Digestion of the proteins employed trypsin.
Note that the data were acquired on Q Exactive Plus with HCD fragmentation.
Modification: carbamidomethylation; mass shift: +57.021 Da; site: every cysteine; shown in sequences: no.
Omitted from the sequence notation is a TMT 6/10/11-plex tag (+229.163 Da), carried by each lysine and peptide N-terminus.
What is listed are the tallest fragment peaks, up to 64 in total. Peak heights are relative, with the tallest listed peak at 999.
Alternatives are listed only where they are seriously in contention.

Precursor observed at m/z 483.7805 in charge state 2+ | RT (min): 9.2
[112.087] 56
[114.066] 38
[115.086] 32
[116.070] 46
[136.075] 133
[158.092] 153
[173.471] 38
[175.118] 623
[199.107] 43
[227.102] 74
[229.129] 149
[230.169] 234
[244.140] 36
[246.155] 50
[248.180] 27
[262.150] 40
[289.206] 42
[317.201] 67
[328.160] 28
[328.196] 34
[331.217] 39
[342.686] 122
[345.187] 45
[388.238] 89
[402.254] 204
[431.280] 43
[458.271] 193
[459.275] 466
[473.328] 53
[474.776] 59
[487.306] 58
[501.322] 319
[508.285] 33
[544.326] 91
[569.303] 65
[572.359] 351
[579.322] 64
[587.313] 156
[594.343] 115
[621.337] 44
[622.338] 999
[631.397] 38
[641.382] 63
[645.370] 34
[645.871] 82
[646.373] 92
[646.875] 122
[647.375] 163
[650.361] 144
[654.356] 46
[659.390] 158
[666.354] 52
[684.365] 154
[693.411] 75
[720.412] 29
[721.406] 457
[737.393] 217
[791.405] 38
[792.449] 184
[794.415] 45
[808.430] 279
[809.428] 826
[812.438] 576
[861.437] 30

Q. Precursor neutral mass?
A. 965.546 Da, from (m/z − 1.00728) × 2.

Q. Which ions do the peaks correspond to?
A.
m/z 112.087: imm R-NH3
m/z 136.075: imm Y
m/z 158.092: y1-NH3
m/z 175.118: y1
m/z 229.129: y2-NH3
m/z 230.169: tag ion
m/z 246.155: y2
m/z 289.206: a1
m/z 317.201: b1
m/z 328.196: y3-NH3
m/z 388.238: b2
m/z 431.280: a3
m/z 459.275: b3
m/z 474.776: parent-H2O++
m/z 508.285: y4
m/z 579.322: y5
m/z 594.343: a4
m/z 622.338: b4
m/z 650.361: y6
m/z 693.411: a5
m/z 721.406: b5
m/z 792.449: b6

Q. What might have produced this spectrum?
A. SAAYVAR - confident

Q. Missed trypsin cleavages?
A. The peptide contains none.

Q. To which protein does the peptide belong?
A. S-adenosylmethionine synthase (CTHT_0009260, G0S098, Chaetomium thermophilum), residues 296 to 302.

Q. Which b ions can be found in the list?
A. b1, b2, b3, b4, b5 and b6.

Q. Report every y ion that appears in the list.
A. y1, y2, y4, y5 and y6.